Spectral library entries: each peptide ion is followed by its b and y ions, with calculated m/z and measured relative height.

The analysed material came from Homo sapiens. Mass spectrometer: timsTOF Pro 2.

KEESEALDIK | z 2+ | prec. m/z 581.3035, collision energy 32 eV
260.1969 = 100 [y2], 375.2238 = 50 [y3],
488.3079 = 44 [y4], 674.2991 = 50 [b6],
688.3876 = 46 [y6], 902.4102 = 16 [b8],
904.4622 = 29 [y8], 1033.5048 = 38 [y9]

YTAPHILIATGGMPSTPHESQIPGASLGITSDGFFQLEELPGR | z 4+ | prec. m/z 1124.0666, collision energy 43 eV
329.1932 = 84 [y3], 442.2773 = 100 [y4],
544.7904 = 46 [y9^2], 571.3198 = 71 [y5],
683.3511 = 70 [b6], 700.3624 = 35 [y6],
747.8648 = 56 [y13^2], 813.4465 = 37 [y7],
909.5193 = 33 [b8], 923.4694 = 51 [b18^2],
941.5051 = 51 [y8], 1088.5735 = 37 [y9],
1152.0781 = 48 [b22^2], 1152.5972 = 37 [y22^2],
1200.6045 = 39 [b23^2], 1235.6418 = 26 [y10],
1264.6338 = 44 [b25^2], 1292.6633 = 19 [y11],
1308.1498 = 21 [b26^2], 1364.6918 = 35 [b27^2],
1393.1932 = 54 [y26^2], 1407.6903 = 25 [y12],
1494.7223 = 27 [y13], 1543.7844 = 43 [b31^2],
1601.2979 = 41 [b32^2], 1611.8199 = 43 [b16]

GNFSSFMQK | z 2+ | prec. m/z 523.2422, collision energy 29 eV
275.1714 = 43 [y2], 406.1721 = 28 [b4],
406.2119 = 34 [y3], 553.2803 = 27 [y4],
640.2725 = 22 [b6], 640.3123 = 92 [y5],
727.3444 = 100 [y6], 874.4128 = 86 [y7]

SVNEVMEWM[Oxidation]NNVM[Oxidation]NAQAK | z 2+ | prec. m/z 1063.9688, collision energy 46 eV
346.2085 = 57 [y3], 417.2456 = 43 [y4],
529.2617 = 41 [b5], 531.2885 = 100 [y5],
660.3021 = 32 [b6], 678.3239 = 78 [y6],
777.3923 = 66 [y7], 789.3447 = 18 [b7],
975.4241 = 36 [b8], 1005.4782 = 72 [y9],
1152.5135 = 67 [y10], 1338.5929 = 69 [y11],
1449.6138 = 13 [b12], 1467.6355 = 48 [y12],
1598.6760 = 32 [y13]

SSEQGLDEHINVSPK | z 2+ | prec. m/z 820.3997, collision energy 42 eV
489.1940 = 76 [b5], 657.3930 = 49 [y6],
717.3050 = 66 [b7], 794.4519 = 60 [y7],
1038.5215 = 59 [y9], 1208.6270 = 100 [y11]

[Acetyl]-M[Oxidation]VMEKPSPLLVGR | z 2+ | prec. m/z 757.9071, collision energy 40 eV
420.1621 = 60 [b3], 741.4617 = 79 [y7],
838.5145 = 100 [y8], 966.6095 = 41 [y9],
1095.6521 = 69 [y10], 1226.6925 = 25 [y11]

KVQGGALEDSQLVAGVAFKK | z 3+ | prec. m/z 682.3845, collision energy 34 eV
356.2292 = 100 [b3], 449.7351 = 81 [b9^2],
493.2511 = 41 [b10^2], 493.3133 = 33 [y4],
541.3093 = 75 [b6], 557.2804 = 73 [b11^2],
592.3817 = 32 [y5], 613.8224 = 73 [b12^2],
631.8588 = 50 [y12^2], 649.4032 = 65 [y6],
654.3933 = 54 [b7], 663.3566 = 56 [b13^2],
720.4403 = 87 [y7], 783.4359 = 50 [b8],
819.5087 = 79 [y8], 898.4629 = 40 [b9],
932.5928 = 46 [y9], 959.0256 = 50 [y19^2],
985.4949 = 5 [b10], 1060.6514 = 50 [y10],
1113.5535 = 39 [b11], 1147.6833 = 10 [y11],
1226.6376 = 35 [b12]

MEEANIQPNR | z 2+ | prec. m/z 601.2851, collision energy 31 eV
289.1619 = 36 [y2], 386.2146 = 48 [y3],
390.1329 = 41 [b3], 461.1701 = 54 [b4],
514.2732 = 67 [y4], 575.2130 = 53 [b5],
627.3573 = 61 [y5], 688.2971 = 38 [b6],
741.4002 = 100 [y6], 812.4373 = 77 [y7],
816.3557 = 34 [b7], 941.4799 = 53 [y8],
1070.5225 = 25 [y9]

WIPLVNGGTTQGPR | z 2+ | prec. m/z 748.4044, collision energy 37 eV
272.1717 = 100 [y2], 300.1707 = 71 [b2],
558.2994 = 83 [y5], 609.3759 = 64 [b5],
659.3471 = 35 [y6], 716.3686 = 82 [y7],
773.3900 = 45 [y8], 887.4330 = 59 [y9],
986.5014 = 59 [y10], 1039.5571 = 41 [b10],
1099.5854 = 65 [y11], 1196.6382 = 75 [y12]